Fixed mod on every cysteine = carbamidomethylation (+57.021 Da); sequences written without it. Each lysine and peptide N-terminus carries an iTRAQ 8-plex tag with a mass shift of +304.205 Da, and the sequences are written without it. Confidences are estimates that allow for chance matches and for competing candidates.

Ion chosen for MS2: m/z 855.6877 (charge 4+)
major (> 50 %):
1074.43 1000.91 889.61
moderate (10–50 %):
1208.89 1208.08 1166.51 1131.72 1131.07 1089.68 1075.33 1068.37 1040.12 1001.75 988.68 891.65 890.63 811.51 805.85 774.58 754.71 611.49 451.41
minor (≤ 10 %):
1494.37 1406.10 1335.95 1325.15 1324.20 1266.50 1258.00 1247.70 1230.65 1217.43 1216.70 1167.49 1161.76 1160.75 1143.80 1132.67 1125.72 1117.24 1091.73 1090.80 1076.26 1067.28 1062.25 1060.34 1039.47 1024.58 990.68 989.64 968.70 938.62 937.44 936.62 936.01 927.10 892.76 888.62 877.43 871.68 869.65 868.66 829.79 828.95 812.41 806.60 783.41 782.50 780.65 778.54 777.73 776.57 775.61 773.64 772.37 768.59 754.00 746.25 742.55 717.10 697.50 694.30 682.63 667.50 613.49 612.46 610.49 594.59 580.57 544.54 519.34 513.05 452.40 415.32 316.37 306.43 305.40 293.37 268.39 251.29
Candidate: VDAYDRPELSLGSYEFLATVDYCK (99%)
Modified residues: only the fixed ones
Calculated monoisotopic mass: 3418.7216 Da
Intensity explained: 58%
Protein match: SEC24 homolog C, COPII coat complex component (Sec24c, A0A0G2K626)
Residues: 495-518
Neutral mass: 3418.722 Da
Residues whose order the peaks leave open: V1-D2, A3-D5, P7-E15
Ions assigned:
mz,ion
889.61,y4
1074.43,b16++
1000.91,b15++
890.63,y4 M+1
611.49,y2
774.58,y3
1208.08,b19-H2O++ or b19-NH3++
1166.51,b18++
988.68,y5
1131.07,b17++
451.41,y1
1089.68,y6
989.64,y5 M+1
612.46,y2 M+1
1160.75,y7
1090.80,y6 M+1
519.34,b2
1216.70,b19++
1161.76,y7 M+1
868.66,b5
452.40,y1 M+1
1024.58,b6

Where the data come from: Sample: Rattus rattus. Sample details: material: INS-1E insulinoma cells; strain: INS-1E. Proteins were digested with trypsin. Which instrument and fragmentation? LTQ Orbitrap Velos and CID. Fragment m/z values are accurate only to about 0.5.